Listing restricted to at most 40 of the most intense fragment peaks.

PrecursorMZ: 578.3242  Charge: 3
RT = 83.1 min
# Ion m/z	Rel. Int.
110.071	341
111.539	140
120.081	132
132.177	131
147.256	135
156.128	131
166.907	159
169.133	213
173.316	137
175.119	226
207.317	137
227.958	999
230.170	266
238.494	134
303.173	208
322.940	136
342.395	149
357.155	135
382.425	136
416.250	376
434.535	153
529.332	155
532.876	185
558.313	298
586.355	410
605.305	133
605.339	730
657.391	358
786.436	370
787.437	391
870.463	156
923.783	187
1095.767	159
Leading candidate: (+229.16)-WIGAETQLPVSFR
Estimated confidence: near certain, 99%
Modified residues: a TMT 6/10/11-plex tag on the N-terminus
Cleavages seen: 7 of 12
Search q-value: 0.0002
Organism: Drosophila melanogaster
Stretches of unproven order: T6-L8, P9-F12
Ions assigned:
120.081,immonium F
175.119,y1
230.170,tag ion
303.173,y5++
416.250,b1
529.332,b2
586.355,b3
605.339,y5
657.391,b4
786.436,b5

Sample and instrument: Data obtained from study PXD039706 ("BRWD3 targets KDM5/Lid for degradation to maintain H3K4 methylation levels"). The sample was sourced from Drosophila melanogaster. Sample conditions: material: embryos; time: 18-24 h after egg laying; extract: anti-HA immunoprecipitation; mixed conditions: BRWD3-HA IP and Oregon-R control IP, 3 replicates each. The protease used was trypsin. Which instrument and fragmentation? Orbitrap Fusion and HCD.